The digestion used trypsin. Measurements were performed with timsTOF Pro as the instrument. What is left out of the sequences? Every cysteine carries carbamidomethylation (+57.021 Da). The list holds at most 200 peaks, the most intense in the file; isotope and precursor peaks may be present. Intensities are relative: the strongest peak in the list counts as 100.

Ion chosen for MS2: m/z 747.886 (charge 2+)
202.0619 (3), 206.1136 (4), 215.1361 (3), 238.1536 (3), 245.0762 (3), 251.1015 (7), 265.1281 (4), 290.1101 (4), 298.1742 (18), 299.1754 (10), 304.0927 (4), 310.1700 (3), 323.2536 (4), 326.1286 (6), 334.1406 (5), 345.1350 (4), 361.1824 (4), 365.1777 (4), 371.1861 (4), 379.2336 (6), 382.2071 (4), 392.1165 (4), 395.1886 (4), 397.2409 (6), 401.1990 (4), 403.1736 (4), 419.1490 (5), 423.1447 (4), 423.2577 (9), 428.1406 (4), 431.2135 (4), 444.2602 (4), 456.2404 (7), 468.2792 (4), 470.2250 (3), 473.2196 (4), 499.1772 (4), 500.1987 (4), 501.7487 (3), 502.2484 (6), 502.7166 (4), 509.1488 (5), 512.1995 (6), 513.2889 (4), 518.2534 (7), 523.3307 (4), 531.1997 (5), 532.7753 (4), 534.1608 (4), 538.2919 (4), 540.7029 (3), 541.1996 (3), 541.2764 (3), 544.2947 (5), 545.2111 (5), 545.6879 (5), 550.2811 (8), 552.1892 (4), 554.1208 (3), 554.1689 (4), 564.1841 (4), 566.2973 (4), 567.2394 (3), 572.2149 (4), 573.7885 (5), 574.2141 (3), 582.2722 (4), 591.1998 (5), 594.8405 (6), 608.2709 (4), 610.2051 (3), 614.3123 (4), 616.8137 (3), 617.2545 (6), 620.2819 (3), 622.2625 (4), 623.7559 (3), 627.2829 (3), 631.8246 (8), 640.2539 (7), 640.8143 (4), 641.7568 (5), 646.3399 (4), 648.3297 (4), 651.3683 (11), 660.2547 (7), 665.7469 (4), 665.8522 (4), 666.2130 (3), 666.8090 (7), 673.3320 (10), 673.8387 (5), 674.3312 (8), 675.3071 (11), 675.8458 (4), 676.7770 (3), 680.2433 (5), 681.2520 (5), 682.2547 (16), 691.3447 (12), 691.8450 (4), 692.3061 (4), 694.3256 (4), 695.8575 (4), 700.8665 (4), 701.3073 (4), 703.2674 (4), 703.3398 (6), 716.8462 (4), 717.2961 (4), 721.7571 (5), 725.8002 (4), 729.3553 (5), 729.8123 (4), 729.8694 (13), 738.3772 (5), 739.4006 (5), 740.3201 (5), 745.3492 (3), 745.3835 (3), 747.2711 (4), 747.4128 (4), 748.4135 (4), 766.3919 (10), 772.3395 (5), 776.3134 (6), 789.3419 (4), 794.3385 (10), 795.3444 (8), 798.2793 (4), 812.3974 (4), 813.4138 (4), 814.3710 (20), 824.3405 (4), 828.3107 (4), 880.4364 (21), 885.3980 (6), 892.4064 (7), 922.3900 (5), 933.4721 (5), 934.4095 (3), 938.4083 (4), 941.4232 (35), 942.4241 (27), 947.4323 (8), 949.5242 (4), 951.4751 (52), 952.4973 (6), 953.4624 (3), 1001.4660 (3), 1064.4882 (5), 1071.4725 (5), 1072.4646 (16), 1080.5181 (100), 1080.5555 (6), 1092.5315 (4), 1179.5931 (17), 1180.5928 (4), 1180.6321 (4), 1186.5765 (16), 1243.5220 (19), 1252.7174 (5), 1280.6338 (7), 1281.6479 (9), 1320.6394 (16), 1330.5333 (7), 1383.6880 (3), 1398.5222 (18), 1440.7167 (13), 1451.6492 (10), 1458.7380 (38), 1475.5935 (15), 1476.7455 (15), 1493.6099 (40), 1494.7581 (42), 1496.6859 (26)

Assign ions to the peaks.
215.1361  b2
298.1742  b3-H2O
310.1700  y2
397.2409  b4-H2O
401.1990  TVEA internal
423.2577  y3
431.2135  TTVE internal
544.2947  b5
640.8143  y11²⁺
651.3683  y5
691.3447  y12²⁺
691.8450  y12²⁺+i
766.3919  y6
880.4364  y7
933.4721  y8-H2O
951.4751  y8
1080.5181  y9
1179.5931  y10
1180.5928  y10+i
1280.6338  y11
1281.6479  y11+i
1494.7581  precursor

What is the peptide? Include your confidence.
1. ITTVEANDEVLYK, probability 99%